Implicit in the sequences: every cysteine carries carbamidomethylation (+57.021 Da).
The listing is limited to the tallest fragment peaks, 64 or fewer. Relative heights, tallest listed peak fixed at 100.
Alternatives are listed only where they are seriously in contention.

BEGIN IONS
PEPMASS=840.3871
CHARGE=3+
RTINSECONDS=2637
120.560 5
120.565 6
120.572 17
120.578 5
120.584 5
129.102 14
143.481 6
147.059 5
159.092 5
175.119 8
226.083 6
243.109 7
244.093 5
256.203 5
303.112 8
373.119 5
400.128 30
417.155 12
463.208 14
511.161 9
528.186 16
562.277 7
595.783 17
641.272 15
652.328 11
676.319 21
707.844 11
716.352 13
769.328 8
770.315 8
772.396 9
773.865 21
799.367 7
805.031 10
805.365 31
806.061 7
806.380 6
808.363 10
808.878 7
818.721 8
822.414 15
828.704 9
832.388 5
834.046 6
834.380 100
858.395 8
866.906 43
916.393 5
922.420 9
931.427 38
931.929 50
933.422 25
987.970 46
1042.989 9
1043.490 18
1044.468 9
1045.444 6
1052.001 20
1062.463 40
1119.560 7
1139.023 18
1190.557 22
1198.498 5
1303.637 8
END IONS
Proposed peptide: no confident match

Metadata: The sample was prepared from Caenorhabditis elegans. Experimental condition: treatment: BS3 cross-linking; dose: 0.5 mM BS3; extract: in-gel trypsin digest of cross-linked bands. The protease used was trypsin. The data come from Orbitrap Ascend.